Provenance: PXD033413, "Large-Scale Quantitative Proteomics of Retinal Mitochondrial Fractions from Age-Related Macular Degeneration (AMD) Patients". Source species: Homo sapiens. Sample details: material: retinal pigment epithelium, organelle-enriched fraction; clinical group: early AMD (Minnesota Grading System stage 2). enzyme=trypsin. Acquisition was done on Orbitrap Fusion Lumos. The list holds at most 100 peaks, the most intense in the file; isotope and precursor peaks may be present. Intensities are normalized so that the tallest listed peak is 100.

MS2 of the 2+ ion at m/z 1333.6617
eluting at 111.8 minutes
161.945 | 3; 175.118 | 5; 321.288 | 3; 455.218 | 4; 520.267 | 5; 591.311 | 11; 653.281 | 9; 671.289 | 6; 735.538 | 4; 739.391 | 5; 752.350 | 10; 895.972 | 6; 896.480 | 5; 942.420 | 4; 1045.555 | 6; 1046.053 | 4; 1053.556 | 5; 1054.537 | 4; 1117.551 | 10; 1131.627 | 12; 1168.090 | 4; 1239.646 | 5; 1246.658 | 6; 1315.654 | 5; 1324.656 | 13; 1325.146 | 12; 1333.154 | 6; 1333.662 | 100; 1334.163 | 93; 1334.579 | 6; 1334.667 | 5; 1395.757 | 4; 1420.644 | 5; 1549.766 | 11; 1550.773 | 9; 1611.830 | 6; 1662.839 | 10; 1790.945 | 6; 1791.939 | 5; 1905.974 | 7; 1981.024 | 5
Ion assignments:
- precursor²⁺, 1333.662
- precursor²⁺ isotope, 1334.163
- precursor-H2O²⁺, 1324.656
- y10, 1131.627
- y14, 1549.766
- y5, 591.311
- y15, 1662.839
- b11, 1117.551
- y14 isotope, 1550.773
- y17, 1905.974
- y11, 1246.658
- y16²⁺, 895.972
- y16, 1790.945
- y19²⁺, 1045.555
- precursor²⁺ 2nd isotope, 1334.667
- y23²⁺, 1239.646
- y16²⁺ isotope, 896.480
- b14, 1420.644
- y16 isotope, 1791.939
- y4, 520.267
- y1, 175.118
- y19²⁺ isotope, 1046.053
Putative peptide: GMSVSDLADKLSTDDLNSLIAHAHR (prob. 0.90)
Modifications: none | Elemental formula: C111H184N34O40S | Monoisotopic mass: 2665.3130 Da | Precursor error: -1.5 ppm | Backbone bonds with an ion: 11 of 24 | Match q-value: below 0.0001 | From protein: MICOS complex subunit MIC60 (IMMT, Q16891) | Observed mass: 2665.309 Da | Order not fixed by the main ion series: G1-M2, S3-D6, L7-A8, S12-D14, L16-I20, H22-H24